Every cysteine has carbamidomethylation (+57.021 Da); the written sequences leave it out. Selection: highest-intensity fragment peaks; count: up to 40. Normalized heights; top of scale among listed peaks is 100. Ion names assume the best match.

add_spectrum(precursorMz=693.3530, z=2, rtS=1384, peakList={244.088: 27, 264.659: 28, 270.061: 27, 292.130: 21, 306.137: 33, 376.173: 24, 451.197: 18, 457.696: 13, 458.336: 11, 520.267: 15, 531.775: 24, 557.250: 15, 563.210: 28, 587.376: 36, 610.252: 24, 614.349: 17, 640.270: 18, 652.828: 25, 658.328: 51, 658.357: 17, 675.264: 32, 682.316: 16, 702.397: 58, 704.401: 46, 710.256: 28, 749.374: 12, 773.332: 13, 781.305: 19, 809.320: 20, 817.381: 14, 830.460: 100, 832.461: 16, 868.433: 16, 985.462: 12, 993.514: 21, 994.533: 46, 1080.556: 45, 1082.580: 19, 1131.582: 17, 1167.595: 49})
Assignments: y4 458.336, y9-H2O²⁺ 531.775, y5 587.376, y6 702.397, b7-H2O 781.305, y7 830.460, y8 993.514, y9 1080.556, y10 1167.595
Peptide: AFSSYQDEVLVK, almost certain
Mods: none; Chemical formula: C63H96N14O21; Monoisotopic mass: 1384.6874 Da; Matched intensity: 34%; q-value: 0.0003; Neutral mass: 1384.691 Da

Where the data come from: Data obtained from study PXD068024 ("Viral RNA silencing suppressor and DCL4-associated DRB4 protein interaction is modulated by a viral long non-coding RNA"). Organism: Nicotiana benthamiana. Protease used: trypsin.